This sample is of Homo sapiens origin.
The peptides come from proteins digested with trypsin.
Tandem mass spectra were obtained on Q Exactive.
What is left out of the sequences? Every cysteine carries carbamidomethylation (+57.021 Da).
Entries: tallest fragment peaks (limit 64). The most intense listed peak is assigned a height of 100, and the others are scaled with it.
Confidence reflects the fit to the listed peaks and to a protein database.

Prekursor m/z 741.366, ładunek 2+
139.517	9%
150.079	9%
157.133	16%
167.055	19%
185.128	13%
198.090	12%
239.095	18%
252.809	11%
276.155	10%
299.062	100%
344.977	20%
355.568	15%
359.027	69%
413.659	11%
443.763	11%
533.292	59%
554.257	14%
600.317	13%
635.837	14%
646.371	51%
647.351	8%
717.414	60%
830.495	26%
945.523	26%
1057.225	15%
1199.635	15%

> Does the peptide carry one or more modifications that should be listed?
Yes. Modification entry: phosphorylation on S3.

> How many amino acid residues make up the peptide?
Number of residues: 15.

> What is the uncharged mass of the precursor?
Evaluating 2 × (m/z − 1.00728) gives 1480.717 Da.

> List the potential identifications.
{"LAS(ph)GGADLALGSIEK": "99%"}

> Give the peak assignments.
157.133: a2
185.128: b2
276.155: y2
533.292: y5
554.257: b7-H3PO4
600.317: y13-H3PO4++
635.837: y14-H3PO4++
646.371: y6
717.414: y7
830.495: y8
945.523: y9

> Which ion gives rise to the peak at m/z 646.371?
The peak at m/z 646.371 is the ion y6, which here means the last 6 residues (LGSIEK), charge 1+.

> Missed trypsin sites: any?
Count: 0.

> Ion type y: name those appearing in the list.
y2, y5, y6, y7, y8 and y9.

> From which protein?
Perilipin-1 (PLIN1, O60240), residues 172 to 186.